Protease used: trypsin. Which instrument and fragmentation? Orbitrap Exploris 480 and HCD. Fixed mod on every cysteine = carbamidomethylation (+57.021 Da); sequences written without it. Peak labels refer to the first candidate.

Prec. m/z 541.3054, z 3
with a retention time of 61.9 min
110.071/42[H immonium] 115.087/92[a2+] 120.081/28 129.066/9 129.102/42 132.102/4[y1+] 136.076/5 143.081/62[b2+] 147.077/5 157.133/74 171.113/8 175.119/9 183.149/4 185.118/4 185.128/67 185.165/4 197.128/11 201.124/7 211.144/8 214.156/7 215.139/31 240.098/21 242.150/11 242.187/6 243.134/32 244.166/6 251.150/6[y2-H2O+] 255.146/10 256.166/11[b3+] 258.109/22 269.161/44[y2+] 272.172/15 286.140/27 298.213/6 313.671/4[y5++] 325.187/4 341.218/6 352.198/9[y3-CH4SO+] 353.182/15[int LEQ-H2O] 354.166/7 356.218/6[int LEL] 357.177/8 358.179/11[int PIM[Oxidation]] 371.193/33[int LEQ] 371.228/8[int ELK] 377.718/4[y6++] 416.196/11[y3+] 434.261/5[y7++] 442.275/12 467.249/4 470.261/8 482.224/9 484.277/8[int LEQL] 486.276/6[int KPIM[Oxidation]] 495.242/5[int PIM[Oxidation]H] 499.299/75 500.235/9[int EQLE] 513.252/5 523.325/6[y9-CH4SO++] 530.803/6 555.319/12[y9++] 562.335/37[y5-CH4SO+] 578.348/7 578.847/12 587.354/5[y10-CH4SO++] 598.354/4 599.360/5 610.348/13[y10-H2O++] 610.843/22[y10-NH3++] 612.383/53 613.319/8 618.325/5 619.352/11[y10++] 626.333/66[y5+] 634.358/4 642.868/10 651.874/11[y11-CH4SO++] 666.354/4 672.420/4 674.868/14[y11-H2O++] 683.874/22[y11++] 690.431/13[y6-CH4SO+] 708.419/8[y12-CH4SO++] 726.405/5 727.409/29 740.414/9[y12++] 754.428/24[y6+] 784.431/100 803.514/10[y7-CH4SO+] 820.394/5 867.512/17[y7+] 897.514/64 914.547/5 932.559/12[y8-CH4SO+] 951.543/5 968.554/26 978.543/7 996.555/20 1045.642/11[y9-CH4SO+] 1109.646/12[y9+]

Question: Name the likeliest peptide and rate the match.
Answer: AALEQLELKPIM[Oxidation]HL, probability 0.99

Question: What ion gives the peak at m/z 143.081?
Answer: The signal at m/z 143.081 corresponds to b2+, namely the first 2 residues (AA), charge 1+.

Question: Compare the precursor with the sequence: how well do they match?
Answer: The m/z should be 541.3042 in theory, so the error is +2.1 ppm.